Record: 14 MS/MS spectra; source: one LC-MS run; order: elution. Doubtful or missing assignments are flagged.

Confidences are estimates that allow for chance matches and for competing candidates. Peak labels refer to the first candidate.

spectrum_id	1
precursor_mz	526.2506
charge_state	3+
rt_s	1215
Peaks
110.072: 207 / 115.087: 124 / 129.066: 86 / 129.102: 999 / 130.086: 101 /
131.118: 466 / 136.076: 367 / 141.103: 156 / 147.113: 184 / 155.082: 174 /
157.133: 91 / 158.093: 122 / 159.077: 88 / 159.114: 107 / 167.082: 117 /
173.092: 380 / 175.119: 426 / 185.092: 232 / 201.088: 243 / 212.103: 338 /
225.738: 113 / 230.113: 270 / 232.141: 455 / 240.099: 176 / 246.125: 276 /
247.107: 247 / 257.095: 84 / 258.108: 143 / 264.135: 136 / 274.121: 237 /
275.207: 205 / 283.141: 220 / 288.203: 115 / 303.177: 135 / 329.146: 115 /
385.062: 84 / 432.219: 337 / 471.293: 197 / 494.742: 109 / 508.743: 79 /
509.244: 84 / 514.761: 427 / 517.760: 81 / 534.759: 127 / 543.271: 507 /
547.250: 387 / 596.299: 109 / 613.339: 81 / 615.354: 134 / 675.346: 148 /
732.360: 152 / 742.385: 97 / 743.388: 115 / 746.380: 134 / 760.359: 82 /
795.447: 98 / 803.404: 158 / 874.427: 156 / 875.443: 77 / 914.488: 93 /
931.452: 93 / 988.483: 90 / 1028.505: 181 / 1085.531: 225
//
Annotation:
  136.076 imm. Y
  158.093 y1-NH3
  173.092 a2
  175.119 y1
  201.088 b2
  232.141 y2
  240.099 internal-AEG-H2O
  258.108 internal-AEG
  283.141 internal-PNA
  329.146 b3
  432.219 y4
  494.742 y9++
  534.759 y10-NH3++
  543.271 y10++
  547.250 y5
  732.360 y6
  803.404 y7
  874.427 y8
  988.483 y9
  1085.531 y10
Likeliest peptide: AEQYPNAAK(+57.02)DAEGR (70%)

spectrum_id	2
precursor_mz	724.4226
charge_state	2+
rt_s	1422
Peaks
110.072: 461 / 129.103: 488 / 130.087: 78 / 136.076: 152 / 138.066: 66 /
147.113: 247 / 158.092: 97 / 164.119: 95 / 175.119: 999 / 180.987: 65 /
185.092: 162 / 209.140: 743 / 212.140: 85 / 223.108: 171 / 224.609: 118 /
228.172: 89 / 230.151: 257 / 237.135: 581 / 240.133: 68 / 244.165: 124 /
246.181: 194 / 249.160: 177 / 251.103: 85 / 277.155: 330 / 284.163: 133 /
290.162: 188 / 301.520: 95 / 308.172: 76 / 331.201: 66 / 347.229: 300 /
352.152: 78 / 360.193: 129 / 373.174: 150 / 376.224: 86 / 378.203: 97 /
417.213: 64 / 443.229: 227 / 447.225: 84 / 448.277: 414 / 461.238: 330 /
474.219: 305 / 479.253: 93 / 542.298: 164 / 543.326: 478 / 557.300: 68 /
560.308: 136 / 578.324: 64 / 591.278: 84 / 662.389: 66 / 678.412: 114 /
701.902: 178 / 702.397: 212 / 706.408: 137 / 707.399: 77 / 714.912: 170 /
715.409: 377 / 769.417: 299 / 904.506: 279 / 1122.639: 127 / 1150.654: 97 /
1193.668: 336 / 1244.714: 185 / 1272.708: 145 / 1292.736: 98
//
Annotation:
  110.072 imm. H
  158.092 y1-NH3
  175.119 y1
  209.140 a2
  237.135 b2
  290.162 b3-H2O
  308.172 b3
  543.326 y5
  578.324 b11-H2O++
  678.412 b6
  714.912 precursor-H2O++
  715.409 precursor-H2O++ M+1
  769.417 y7
  904.506 b8
  1193.668 y11-NH3
  1244.714 a12
  1272.708 b12
  1292.736 y12-NH3
Likeliest peptide: HVATLRPEPATVR selected as M+1 (50%)

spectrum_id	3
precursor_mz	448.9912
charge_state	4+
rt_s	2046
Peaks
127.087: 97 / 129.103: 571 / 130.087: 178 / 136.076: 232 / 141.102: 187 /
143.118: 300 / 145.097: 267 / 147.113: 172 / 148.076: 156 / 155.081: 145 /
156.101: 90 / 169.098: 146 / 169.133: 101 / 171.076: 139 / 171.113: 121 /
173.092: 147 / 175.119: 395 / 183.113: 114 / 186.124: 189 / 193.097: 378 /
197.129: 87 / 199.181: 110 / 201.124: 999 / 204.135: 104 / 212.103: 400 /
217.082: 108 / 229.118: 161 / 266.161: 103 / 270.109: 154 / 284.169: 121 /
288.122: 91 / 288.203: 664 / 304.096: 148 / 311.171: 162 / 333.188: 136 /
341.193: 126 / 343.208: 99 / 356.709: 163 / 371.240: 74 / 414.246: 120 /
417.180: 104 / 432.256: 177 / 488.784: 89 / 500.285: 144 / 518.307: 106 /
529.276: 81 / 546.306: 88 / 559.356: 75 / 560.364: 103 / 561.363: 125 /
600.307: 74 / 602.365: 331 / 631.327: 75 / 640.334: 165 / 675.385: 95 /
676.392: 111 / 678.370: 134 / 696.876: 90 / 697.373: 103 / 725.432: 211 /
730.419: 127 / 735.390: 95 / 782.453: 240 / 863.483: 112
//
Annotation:
  129.103 y1-H2O
  130.087 y1-NH3
  145.097 a2
  147.113 y1
  155.081 b2-H2O
  173.092 b2
  266.161 y2-H2O
  270.109 b3-H2O
  284.169 y2
  288.122 b3
  488.784 y8++
  546.306 y9++
  631.327 y11-H2O++
  640.334 y11++
  678.370 y5
  696.876 y12++
  697.373 y12++ M+1
  735.390 y6
  863.483 y7
Likeliest peptide: ATDILGMDIKGH(+57.02)TVHK (50%) or ATDILGMDIK(+57.02)GHTVHK (15%) or ATDILGMDIKGHTVH(+57.02)K (10%)
The fragments leave the site open.

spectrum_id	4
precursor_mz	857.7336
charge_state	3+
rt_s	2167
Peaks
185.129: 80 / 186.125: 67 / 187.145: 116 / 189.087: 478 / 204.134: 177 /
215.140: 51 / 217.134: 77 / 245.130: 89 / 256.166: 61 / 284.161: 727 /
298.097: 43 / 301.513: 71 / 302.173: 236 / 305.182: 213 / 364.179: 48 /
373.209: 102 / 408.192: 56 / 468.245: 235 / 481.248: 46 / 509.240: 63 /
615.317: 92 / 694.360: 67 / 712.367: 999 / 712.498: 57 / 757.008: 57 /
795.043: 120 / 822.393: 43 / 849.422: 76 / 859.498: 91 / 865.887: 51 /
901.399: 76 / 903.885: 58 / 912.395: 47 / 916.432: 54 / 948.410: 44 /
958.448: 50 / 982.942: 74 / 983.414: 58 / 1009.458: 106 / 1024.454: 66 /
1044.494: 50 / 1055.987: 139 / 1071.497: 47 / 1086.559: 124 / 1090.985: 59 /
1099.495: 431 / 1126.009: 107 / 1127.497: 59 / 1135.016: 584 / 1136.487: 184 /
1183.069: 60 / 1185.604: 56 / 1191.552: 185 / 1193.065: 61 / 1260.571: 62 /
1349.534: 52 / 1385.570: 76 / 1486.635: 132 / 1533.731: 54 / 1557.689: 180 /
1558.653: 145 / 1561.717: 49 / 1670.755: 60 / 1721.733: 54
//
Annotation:
  185.129 internal-IA
  186.125 y2-H2O
  187.145 internal-TI-CO
  189.087 b2
  204.134 y2
  215.140 internal-TI
  217.134 internal-PF-CO
  245.130 internal-PF
  284.161 b3-H2O
  298.097 internal-C(+57.02)H
  302.173 b3
  305.182 y3
  373.209 b4
  408.192 internal-PFY
  468.245 y4
  509.240 internal-PFYT
  615.317 y5
  694.360 y6-H2O
  712.367 y6
  757.008 y20+++
  849.422 y7
  912.395 y15-NH3++
  1009.458 y8
  1055.987 y18++
  1086.559 b11
  1090.985 y19-NH3++
  1099.495 y19++
  1126.009 y20-H2O++
  1135.016 y20++
  1185.604 b12
  1191.552 y21++
  1385.570 y11
  1533.731 a15
  1561.717 b15
  1721.733 b16
Likeliest peptide: STIASGNVRAEVC(+57.02)SEC(+57.02)HPFYTGK selected as M+1 (99%)
Molecular formula: C108H168N32O37S2 | Share of listed intensity explained: 74% | Bond coverage: 13 of 22 | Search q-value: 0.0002

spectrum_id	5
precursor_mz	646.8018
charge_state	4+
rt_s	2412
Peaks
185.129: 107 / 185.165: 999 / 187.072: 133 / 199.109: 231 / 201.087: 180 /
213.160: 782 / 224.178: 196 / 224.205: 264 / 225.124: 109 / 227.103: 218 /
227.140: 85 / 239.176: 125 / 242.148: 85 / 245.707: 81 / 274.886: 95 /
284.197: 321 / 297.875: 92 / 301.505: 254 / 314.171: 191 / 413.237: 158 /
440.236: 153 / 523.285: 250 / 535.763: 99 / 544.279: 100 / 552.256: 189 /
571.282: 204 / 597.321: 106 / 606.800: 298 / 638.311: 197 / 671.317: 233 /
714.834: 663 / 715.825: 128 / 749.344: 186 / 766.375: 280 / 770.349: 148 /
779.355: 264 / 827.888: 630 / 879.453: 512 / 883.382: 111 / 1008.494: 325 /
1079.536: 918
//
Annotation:
  284.197 b3
  535.763 y9++
  544.279 b5
  552.256 y15+++
  571.282 y10++
  597.321 y4
  606.800 y11++
  671.317 y12++
  714.834 y13++
  770.349 y14-H2O++
  779.355 y14++
  827.888 y15++
  883.382 y16-H2O++
Likeliest peptide: VALMEAGEEPESEAAMAAAEEHRR (90%)
Molecular formula: C105H170N32O40S2 | Share of listed intensity explained: 31% | Bond coverage: 10 of 23 | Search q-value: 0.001 | Cleavage: one end was not made by the enzyme

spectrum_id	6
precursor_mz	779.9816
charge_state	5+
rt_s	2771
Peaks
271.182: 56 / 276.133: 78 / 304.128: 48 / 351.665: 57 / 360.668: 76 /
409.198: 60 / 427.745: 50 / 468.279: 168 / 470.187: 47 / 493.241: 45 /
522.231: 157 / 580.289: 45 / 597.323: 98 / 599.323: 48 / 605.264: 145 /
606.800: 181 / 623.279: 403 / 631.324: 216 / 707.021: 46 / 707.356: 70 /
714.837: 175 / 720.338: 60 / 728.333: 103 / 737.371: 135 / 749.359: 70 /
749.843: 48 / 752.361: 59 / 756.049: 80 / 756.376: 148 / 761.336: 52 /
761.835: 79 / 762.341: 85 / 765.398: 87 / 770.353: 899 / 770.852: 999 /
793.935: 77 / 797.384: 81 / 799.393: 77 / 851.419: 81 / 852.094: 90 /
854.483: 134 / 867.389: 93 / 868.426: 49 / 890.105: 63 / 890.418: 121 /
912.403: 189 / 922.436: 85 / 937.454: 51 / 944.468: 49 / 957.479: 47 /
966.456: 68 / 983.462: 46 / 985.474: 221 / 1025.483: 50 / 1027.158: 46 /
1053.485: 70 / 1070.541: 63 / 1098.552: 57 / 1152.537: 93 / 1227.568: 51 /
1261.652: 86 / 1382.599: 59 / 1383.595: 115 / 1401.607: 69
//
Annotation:
  271.182 y4++
  351.665 b6-H2O++
  360.668 b6++
  409.198 b7++
  427.745 y7++
  493.241 b9++
  522.231 b4
  605.264 b5-H2O
  623.279 b5
  707.021 y18+++
  707.356 y18+++ M+1
  720.338 b6
  756.049 y19+++
  793.935 y13++
  854.483 y7
  890.105 y23+++
  957.479 a9
  985.474 b9
  1098.552 b10
  1382.599 b13-NH3
  1383.595 b13-NH3 M+1
Likeliest peptide: RSYDTPPPALEDGTEFSQSDDARYQTIPSELRPR selected as M+1 (90%)
Molecular formula: C167H256N48O60 | Share of listed intensity explained: 27% | Bond coverage: 12 of 33 | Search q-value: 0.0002

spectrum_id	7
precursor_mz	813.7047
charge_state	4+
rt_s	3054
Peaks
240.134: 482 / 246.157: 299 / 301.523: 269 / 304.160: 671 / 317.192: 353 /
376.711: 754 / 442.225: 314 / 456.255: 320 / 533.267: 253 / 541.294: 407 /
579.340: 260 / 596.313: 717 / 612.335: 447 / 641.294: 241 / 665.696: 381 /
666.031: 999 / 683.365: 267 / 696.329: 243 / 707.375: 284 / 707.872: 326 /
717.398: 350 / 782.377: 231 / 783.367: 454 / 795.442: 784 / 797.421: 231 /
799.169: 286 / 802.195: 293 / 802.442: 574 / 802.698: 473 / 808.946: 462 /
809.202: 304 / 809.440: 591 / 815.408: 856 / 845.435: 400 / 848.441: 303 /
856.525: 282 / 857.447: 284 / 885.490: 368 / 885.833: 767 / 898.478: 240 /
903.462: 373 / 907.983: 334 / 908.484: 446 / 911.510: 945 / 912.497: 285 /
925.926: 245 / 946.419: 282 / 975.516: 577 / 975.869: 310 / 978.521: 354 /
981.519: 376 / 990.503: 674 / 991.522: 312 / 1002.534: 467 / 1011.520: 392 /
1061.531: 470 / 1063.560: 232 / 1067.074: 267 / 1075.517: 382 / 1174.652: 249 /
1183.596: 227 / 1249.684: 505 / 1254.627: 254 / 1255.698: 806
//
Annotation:
  246.157 y2
  317.192 y3
  376.711 b7++
  596.313 b6
  665.696 b20+++
  666.031 b20+++ M+1
  802.442 b24+++
  808.946 precursor-NH3++++
  809.202 precursor-NH3++++ M+1
  845.435 y8
  885.490 y26+++
  903.462 b9-NH3
  907.983 y18++
  908.484 y18++ M+1
  978.521 b29+++
  981.519 y19++
  1002.534 b10-NH3
  1249.684 y25++
  1255.698 y12
Likeliest peptide: GRIPGDRPAVVAVFTTSGGRPLTVIATNEAAR selected as M+2 (90%)
Molecular formula: C141H237N45O43 | Share of listed intensity explained: 35% | Bond coverage: 8 of 31 | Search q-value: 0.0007

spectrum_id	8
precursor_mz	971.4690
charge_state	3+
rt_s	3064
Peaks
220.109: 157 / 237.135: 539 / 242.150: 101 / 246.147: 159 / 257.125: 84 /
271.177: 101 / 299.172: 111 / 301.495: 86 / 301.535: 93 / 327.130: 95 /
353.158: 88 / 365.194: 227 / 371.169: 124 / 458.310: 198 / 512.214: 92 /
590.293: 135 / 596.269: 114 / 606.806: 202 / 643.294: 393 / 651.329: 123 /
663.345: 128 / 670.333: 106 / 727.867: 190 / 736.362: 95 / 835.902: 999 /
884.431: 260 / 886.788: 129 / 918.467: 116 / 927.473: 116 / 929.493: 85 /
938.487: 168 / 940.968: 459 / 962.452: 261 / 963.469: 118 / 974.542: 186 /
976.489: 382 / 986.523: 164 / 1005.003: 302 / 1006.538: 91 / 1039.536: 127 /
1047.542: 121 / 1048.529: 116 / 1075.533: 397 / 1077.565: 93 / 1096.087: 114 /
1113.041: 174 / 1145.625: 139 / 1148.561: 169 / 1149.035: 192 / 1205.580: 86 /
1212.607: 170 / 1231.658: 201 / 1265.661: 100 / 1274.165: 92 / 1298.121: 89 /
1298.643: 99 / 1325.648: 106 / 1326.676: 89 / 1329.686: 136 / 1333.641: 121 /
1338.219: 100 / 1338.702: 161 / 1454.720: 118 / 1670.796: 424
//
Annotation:
  242.150 internal-LAG
  246.147 y3
  257.125 internal-AGGA
  299.172 y4-H2O
  606.806 b10++
  643.294 b5
  663.345 b11++
  727.867 b12++
  835.902 b14++
  884.431 b15++
  940.968 b16++
  962.452 b8
  976.489 b17++
  1005.003 b18++
  1047.542 a9
  1048.529 b19++
  1075.533 b9
  1113.041 b20++
  1148.561 b21++
  1205.580 b23++
  1212.607 b10
  1298.121 b26++
  1333.641 b27++
  1454.720 b12
  1670.796 b14
Likeliest peptide: RHAYDYGVIHLETDPLAGSEAGGAGGALGG selected as M+1 (90%)
Molecular formula: C126H191N37O43 | Share of listed intensity explained: 53% | Bond coverage: 17 of 29 | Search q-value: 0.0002

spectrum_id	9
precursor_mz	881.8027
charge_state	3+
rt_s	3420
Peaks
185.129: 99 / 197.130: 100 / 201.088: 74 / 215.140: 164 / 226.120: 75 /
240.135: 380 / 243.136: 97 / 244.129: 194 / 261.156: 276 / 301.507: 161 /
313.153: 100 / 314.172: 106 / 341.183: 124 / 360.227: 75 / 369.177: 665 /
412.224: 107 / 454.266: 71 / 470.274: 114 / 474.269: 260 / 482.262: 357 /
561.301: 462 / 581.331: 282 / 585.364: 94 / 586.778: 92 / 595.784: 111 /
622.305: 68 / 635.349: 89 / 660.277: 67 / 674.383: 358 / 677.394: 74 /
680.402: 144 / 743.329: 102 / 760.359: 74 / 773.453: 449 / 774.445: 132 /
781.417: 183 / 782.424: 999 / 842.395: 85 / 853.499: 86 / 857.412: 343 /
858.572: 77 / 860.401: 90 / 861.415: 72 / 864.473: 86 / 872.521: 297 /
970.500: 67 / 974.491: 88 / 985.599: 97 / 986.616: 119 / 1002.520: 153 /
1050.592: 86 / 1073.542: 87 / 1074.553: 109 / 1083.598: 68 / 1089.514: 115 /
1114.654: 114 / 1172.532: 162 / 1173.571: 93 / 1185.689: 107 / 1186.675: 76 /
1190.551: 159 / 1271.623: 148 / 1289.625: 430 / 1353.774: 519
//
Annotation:
  197.130 internal-VP
  201.088 internal-AE
  215.140 internal-EL-CO
  226.120 b3-H2O
  240.135 internal-PAA
  243.136 internal-EL
  244.129 b3
  261.156 y2
  313.153 b4-H2O
  314.172 internal-AEL
  360.227 y3
  369.177 internal-PAAE
  412.224 b5-H2O
  474.269 y4
  482.262 internal-PAAEL
  561.301 y5
  581.331 internal-PAAELV
  586.778 b12-H2O++
  595.784 b12++
  674.383 y6
  677.394 y13++
  773.453 y7
  872.521 y8
  974.491 b10
  985.599 y9
  1089.514 b11
  1114.654 y10
  1172.532 b12-H2O
  1185.689 y11
  1190.551 b12
  1271.623 b13-H2O
  1289.625 b13
  1353.774 y13
Likeliest peptide: SGVSVTKDAEDTVPAAELVVLSNVNK selected as M+1 (99%)
Molecular formula: C113H192N30O42 | Share of listed intensity explained: 63% | Bond coverage: 15 of 25 | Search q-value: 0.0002

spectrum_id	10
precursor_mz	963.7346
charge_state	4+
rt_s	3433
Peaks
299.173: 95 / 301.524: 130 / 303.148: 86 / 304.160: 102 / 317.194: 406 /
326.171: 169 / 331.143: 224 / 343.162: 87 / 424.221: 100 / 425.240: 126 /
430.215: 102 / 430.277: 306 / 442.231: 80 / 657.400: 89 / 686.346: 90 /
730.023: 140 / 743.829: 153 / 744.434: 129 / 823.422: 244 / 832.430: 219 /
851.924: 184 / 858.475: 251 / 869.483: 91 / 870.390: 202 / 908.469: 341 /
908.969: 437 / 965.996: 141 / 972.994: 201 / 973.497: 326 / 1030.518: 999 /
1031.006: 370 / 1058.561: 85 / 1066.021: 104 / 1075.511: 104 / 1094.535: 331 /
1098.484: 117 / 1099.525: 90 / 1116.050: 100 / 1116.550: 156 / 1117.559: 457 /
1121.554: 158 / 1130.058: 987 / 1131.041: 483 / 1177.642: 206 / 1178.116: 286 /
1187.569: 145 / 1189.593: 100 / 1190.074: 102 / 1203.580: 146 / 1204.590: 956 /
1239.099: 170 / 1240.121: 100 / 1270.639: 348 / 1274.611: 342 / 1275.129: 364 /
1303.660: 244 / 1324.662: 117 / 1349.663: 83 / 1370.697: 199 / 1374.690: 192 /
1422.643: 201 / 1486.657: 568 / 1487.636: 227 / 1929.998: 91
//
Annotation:
  317.194 y3
  430.277 y4
  657.400 y6
  730.023 b21+++
  744.434 y7
  823.422 b15++
  832.430 b8
  851.924 b16++
  858.475 y8
  908.469 b17++
  908.969 b17++ M+1
  972.994 b18++
  973.497 y9
  1030.518 y10
  1066.021 b20++
  1075.511 b10
  1094.535 b21++
  1117.559 y11
  1121.554 b22-NH3++
  1130.058 b22++
  1187.569 y12-NH3
  1203.580 b23++
  1204.590 y12
  1239.099 b24++
  1274.611 b25++
  1303.660 y13
  1374.690 y14
Likeliest peptide: RVTGVGFDQDTLREAGIEDAGAFAAVSSGDNSNIIAAR selected as M+1 (99%)
Molecular formula: C162H260N50O59 | Share of listed intensity explained: 57% | Bond coverage: 21 of 37 | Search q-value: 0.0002

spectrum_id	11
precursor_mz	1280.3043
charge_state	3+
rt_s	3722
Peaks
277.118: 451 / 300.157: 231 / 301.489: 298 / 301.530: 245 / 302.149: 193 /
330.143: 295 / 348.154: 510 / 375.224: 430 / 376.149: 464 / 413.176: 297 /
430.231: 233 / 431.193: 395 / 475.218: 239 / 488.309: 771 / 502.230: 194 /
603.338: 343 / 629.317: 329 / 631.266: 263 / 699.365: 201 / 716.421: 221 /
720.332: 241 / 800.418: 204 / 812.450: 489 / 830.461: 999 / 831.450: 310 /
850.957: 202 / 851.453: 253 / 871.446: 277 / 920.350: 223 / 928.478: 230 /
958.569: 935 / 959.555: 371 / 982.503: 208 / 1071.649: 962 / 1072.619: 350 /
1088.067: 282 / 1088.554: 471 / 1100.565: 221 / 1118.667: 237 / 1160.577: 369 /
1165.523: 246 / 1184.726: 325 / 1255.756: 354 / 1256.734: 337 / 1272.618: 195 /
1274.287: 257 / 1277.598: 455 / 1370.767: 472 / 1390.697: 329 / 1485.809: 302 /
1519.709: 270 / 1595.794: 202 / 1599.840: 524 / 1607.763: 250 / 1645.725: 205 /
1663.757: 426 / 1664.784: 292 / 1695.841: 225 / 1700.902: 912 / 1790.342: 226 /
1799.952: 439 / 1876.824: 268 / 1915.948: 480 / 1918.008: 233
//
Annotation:
  277.118 b2
  300.157 internal-GEI
  330.143 b3-H2O
  348.154 b3
  375.224 y3
  376.149 internal-PDY
  431.193 b4-H2O
  475.218 internal-PDYV
  488.309 y4
  502.230 b5-H2O
  603.338 y5
  631.266 b6-H2O
  716.421 y6
  812.450 y7-H2O
  830.461 y7
  851.453 y15++
  958.569 y8
  982.503 y17++
  1071.649 y9
  1088.554 y19++
  1160.577 y21++
  1184.726 y10
  1255.756 y11
  1272.618 y23-H2O++
  1274.287 precursor-H2O+++
  1277.598 b13
  1370.767 y12
  1390.697 b14
  1485.809 y13
  1519.709 b15
  1595.794 y30++
  1663.757 b17
  1695.841 y32++
  1790.342 b34++
Likeliest peptide: EFATAESGGKGEILEGSPDYVTN(+0.98)DDAIIKNLDLDLK (90%)
Molecular formula: C167H264N40O63 | Share of listed intensity explained: 60% | Bond coverage: 22 of 35

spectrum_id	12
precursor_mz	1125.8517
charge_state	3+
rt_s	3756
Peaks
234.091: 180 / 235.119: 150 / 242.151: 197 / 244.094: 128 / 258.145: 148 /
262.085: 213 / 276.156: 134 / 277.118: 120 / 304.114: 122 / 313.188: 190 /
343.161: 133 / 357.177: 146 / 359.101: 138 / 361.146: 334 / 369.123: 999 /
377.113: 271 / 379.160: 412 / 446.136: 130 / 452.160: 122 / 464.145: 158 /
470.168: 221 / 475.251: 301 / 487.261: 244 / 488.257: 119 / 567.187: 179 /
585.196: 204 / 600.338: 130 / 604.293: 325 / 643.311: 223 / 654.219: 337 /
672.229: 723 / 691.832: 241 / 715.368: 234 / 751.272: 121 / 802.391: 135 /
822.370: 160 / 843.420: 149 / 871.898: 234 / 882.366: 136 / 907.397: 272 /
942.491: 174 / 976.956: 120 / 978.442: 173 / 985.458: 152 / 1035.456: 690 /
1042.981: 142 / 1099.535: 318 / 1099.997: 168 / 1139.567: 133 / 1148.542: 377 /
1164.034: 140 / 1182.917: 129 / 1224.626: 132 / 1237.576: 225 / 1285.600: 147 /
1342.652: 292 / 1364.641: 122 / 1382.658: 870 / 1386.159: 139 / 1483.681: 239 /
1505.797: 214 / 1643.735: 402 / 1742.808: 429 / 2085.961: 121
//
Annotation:
  234.091 internal-C(+57.02)T-CO
  235.119 internal-PH
  242.151 internal-LGA
  244.094 internal-DQ
  258.145 y2-H2O
  262.085 internal-C(+57.02)T
  276.156 y2
  277.118 internal-FE
  304.114 internal-TDS
  343.161 internal-DQV
  357.177 internal-LDQ
  359.101 internal-C(+57.02)TD-H2O
  369.123 b3-H2O
  377.113 internal-C(+57.02)TD
  464.145 internal-C(+57.02)TDS
  470.168 b4-H2O
  475.251 y4
  585.196 b5-H2O
  600.338 internal-PLFEL
  604.293 y5
  643.311 y12++
  672.229 b6-H2O
  691.832 y13++
  715.368 internal-PLFELD
  822.370 y15++
  871.898 y16++
  882.366 b8-H2O
  907.397 y8
  976.956 y18-NH3++
  978.442 y9
  985.458 y18++
  1035.456 y10
  1042.981 y19++
  1099.535 y20++
  1148.542 y11
  1164.034 y21++
  1237.576 y22++
  1285.600 y12
  1342.652 y24++
  1364.641 y13-H2O
  1382.658 y13
  1386.159 y25++
  1483.681 y14
  1643.735 y15
  1742.808 y16
Likeliest peptide: EPC(+57.02)TDSPLFELDQVVC(+57.02)TPHLGASTDEAQEK selected as M+2 (99%)
Molecular formula: C142H221N37O54S2 | Share of listed intensity explained: 77% | Bond coverage: 19 of 29 | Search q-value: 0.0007

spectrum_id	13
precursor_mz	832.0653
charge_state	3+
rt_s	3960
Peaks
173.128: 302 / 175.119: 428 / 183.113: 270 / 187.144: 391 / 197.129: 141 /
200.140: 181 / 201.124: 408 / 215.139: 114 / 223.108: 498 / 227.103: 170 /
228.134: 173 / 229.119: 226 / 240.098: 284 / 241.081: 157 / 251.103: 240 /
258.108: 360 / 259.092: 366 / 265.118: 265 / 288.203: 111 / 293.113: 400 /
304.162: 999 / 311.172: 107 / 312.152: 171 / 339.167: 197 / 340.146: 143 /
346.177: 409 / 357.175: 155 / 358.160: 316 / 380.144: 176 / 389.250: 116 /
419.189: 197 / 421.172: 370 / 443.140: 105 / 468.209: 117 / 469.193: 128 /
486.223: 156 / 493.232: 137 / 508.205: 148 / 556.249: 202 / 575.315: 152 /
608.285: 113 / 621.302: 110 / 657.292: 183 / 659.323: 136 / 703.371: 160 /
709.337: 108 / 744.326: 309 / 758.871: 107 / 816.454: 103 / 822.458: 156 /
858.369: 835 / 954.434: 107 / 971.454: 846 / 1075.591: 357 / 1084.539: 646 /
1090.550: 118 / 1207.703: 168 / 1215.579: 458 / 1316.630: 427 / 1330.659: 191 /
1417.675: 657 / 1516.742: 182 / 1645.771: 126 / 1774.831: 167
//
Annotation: none
Likeliest peptide: none found

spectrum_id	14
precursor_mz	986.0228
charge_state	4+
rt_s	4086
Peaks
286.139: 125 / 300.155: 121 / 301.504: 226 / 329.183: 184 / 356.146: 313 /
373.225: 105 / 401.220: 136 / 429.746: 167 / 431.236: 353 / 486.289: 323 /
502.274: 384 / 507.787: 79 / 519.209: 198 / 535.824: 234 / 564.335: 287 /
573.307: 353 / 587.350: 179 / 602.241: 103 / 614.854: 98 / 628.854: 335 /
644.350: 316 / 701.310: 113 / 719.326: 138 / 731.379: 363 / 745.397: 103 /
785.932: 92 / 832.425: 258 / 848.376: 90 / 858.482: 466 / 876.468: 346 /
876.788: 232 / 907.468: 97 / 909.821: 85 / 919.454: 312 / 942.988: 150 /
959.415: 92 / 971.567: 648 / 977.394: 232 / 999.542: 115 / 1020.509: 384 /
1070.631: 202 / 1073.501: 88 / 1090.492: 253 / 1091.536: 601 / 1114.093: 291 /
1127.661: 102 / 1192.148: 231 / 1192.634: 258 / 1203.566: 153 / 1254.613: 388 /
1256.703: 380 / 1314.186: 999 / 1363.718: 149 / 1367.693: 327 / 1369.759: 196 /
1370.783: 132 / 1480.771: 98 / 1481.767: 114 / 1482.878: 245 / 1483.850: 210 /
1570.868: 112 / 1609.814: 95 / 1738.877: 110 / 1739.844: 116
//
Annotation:
  286.139 internal-VGE
  300.155 internal-GEL
  356.146 internal-PEE
  429.746 b9++
  431.236 y4
  486.289 b10++
  502.274 y5
  519.209 internal-PEEY
  535.824 b11++
  564.335 b12++
  573.307 y6
  628.854 b13++
  644.350 y7
  719.326 internal-PEEYTV
  731.379 y8
  832.425 y9
  858.482 b9
  919.454 y10
  971.567 b10
  1020.509 y11
  1070.631 b11
  1091.536 y12
  1127.661 b12
  1254.613 y13
  1256.703 b13
  1367.693 y14
  1369.759 b14
  1480.771 y15
  1481.767 y15 M+1
  1482.878 b15
  1609.814 y16
  1738.877 y17
Likeliest peptide: IATHPAPVALVGELLPEEYTVEEILYATSTSAAAGQAR selected as M+2 (99%)
Molecular formula: C176H280N44O58 | Share of listed intensity explained: 60% | Bond coverage: 21 of 37 | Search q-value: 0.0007

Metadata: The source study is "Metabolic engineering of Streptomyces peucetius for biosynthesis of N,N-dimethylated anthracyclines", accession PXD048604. The sample originates from Streptomyces peucetius subsp. caesius. The proteins had been digested by trypsin. Mass spectrometer Q Exactive HF, fragmentation HCD.